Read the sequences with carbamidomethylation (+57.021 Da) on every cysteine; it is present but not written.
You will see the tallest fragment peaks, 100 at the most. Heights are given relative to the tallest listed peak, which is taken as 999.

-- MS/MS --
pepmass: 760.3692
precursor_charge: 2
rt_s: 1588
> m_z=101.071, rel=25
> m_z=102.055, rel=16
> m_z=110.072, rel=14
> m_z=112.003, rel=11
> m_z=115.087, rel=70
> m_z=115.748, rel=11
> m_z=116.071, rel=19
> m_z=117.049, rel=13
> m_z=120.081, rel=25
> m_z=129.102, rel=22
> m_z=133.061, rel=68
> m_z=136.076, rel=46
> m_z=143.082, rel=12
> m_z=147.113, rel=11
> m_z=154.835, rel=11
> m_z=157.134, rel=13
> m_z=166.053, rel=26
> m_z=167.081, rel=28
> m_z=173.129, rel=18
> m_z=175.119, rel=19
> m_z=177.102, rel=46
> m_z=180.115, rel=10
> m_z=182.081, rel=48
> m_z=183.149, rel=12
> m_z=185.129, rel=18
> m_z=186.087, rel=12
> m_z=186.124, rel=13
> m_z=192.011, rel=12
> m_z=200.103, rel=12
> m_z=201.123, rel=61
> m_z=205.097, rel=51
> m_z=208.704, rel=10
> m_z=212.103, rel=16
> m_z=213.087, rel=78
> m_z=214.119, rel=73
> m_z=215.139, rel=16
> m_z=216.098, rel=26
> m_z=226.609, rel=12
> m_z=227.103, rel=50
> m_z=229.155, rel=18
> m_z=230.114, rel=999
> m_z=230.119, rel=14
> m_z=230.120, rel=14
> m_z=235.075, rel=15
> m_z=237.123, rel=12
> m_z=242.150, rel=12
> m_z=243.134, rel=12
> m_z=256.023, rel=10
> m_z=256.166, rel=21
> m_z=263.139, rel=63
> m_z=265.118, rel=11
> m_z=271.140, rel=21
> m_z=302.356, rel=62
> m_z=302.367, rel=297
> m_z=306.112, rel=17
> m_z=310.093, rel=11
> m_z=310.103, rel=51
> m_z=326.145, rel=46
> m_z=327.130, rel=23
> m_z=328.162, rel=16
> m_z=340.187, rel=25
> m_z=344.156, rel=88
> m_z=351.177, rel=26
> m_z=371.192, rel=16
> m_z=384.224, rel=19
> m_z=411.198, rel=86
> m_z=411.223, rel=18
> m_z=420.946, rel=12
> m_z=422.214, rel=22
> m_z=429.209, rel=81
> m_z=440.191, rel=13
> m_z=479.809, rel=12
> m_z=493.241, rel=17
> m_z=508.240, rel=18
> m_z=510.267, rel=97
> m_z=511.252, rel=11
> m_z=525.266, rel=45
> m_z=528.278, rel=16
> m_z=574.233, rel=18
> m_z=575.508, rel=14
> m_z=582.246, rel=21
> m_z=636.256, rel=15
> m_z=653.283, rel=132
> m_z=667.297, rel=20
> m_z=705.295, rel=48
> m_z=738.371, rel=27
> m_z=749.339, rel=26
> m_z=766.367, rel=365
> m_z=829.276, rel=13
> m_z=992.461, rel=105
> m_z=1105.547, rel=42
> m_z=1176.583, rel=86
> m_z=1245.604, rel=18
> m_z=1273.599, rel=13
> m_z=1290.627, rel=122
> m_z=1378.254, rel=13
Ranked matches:
1. VNHACALPELANPN [high]
Modifications: only the fixed ones
Formula: C64H102N20O21S
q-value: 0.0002
Species: Legionella pneumophila
Specificity: one end was not made by the enzyme
Residues whose order the peaks leave open: V1-N2, P8-E9
Peaks accounted for:
- y1, 133.061
- y2, 230.114
- y3, 344.156
- y5, 528.278
- b2, 214.119
- b3, 351.177
- b4, 422.214
- b5, 582.246
- b6, 653.283
- b7, 766.367
- b9, 992.461
- b10, 1105.547
- b11, 1176.583
- b12, 1290.627
- y2-18, 212.103
- y2-17, 213.087
- y3-18, 326.145
- y3-17, 327.130
- y5-17, 511.252
- b6-17, 636.256
- b7-17, 749.339
- b12-17, 1273.599
- a2, 186.124
- a7, 738.371
- int. AL-28, 157.134
- int. AL, 185.129
- int. AN, 186.087
- int. EL-28, 215.139
- int. PE, 227.103
- int. EL, 243.134
- int. LPE, 340.187
- int. ALPE, 411.223
- int. PELAN, 525.266
- immonium E, 102.055
- immonium H, 110.072

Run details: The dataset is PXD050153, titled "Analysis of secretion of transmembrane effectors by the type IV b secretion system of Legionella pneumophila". The biological material was derived from Legionella pneumophila. The proteins underwent trypsin digestion. The instrument was Q Exactive, and the fragmentation method was HCD.